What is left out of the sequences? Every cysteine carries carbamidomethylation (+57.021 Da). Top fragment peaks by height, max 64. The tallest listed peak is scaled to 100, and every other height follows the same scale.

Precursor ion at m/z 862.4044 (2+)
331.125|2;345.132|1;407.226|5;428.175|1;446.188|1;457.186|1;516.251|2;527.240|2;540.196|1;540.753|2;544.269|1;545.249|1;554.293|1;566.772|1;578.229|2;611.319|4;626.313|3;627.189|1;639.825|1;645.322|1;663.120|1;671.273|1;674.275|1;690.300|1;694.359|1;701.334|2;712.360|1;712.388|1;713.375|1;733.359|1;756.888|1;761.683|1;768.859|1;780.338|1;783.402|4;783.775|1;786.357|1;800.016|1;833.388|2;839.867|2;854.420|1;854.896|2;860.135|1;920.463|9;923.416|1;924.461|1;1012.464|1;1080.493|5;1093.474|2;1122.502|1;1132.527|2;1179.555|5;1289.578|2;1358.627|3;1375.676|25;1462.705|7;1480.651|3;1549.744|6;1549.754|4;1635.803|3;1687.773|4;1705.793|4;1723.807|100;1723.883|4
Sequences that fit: {"SSSSPVVCHATGFYPK": "99%"}
Monoisotopic mass: 1722.8036 Da; Precursor mass error: -5.4 ppm; Intensity explained: 75%; Bonds covered: 13 of 15; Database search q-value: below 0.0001; Measured neutral mass: 1722.794 Da; Order not shown by the fragments: P15-K16
Labelled peaks:
331.125|2 (b4-H2O);345.132|1 (?);407.226|5 (y3);428.175|1 (b5-H2O);446.188|1 (b5);457.186|1 (?);516.251|2 (?);527.240|2 (b6-H2O);540.196|1 (?);540.753|2 (y9++);544.269|1 (?);545.249|1 (b6);554.293|1 (y4);566.772|1 (?);578.229|2 (?);611.319|4 (y5);626.313|3 (b7-H2O);627.189|1 (?);639.825|1 (y11++);645.322|1 (?);663.120|1 (?);671.273|1 (?);674.275|1 (?);690.300|1 (?);694.359|1 (y6-H2O);701.334|2 (?);712.360|1 (y6);712.388|1 (?);713.375|1 (?);733.359|1 (?);756.888|1 (?);761.683|1 (?);768.859|1 (?);780.338|1 (b15-H2O++);783.402|4 (y7);783.775|1 (?);786.357|1 (b8-H2O);800.016|1 (?);833.388|2 (?);839.867|2 (?);854.420|1 (?);854.896|2 (?);860.135|1 (?);920.463|9 (y8);923.416|1 (b9-H2O);924.461|1 (?);1012.464|1 (b10);1080.493|5 (y9);1093.474|2 (?);1122.502|1 (?);1132.527|2 (?);1179.555|5 (y10);1289.578|2 (?);1358.627|3 (?);1375.676|25 (y12);1462.705|7 (y13);1480.651|3 (b14);1549.744|6 (y14);1549.754|4 (?);1635.803|3 (?);1687.773|4 (?);1705.793|4 (?);1723.807|100 (p);1723.883|4 (?)

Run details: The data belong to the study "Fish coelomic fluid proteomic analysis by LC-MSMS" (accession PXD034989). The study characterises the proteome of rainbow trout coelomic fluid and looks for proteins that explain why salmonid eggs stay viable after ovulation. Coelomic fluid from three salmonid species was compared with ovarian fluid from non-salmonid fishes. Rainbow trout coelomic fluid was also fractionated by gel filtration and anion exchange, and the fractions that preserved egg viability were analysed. The proteins were cleaved with trypsin. Source instrument: timsTOF Pro.